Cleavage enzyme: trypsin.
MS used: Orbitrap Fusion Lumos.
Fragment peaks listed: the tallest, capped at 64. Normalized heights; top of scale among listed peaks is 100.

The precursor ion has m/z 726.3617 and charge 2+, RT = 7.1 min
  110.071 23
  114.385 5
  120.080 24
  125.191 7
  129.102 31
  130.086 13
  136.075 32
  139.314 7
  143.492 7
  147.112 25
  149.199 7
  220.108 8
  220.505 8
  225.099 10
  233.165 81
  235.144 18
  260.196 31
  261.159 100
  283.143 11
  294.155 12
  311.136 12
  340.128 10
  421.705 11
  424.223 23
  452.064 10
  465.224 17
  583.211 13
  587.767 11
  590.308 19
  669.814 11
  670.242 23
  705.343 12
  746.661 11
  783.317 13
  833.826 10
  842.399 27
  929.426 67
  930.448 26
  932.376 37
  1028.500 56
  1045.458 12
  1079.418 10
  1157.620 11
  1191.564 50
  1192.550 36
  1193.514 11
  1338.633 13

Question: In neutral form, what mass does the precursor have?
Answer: That works out to 1450.709 Da: (m/z − 1.00728) × 2.

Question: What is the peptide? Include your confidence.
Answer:
1) IFYVSHDSQDLK | 99%

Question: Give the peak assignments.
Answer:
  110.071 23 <immonium H>
  114.385 5 <none>
  120.080 24 <immonium F>
  125.191 7 <none>
  129.102 31 <y1-H2O>
  130.086 13 <y1-NH3>
  136.075 32 <immonium Y>
  139.314 7 <none>
  143.492 7 <none>
  147.112 25 <y1>
  149.199 7 <none>
  220.108 8 <none>
  220.505 8 <none>
  225.099 10 <int. SH>
  233.165 81 <a2>
  235.144 18 <none>
  260.196 31 <y2>
  261.159 100 <b2>
  283.143 11 <int. FY-CO>
  294.155 12 <none>
  311.136 12 <int. FY>
  340.128 10 <none>
  421.705 11 <y7++>
  424.223 23 <b3>
  452.064 10 <none>
  465.224 17 <y8++>
  583.211 13 <none>
  587.767 11 <b10-H2O++>
  590.308 19 <y5>
  669.814 11 <y11++>
  670.242 23 <none>
  705.343 12 <y6>
  746.661 11 <none>
  783.317 13 <none>
  833.826 10 <none>
  842.399 27 <y7>
  929.426 67 <y8>
  930.448 26 <none>
  932.376 37 <none>
  1028.500 56 <y9>
  1045.458 12 <none>
  1079.418 10 <none>
  1157.620 11 <none>
  1191.564 50 <y10>
  1192.550 36 <none>
  1193.514 11 <none>
  1338.633 13 <y11>

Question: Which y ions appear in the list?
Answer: y1, y2, y5, y6, y7, y8, y9, y10 and y11.

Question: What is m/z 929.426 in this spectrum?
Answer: Peak at m/z 929.426, assigned y8: the last 8 residues (SHDSQDLK), charge 1+.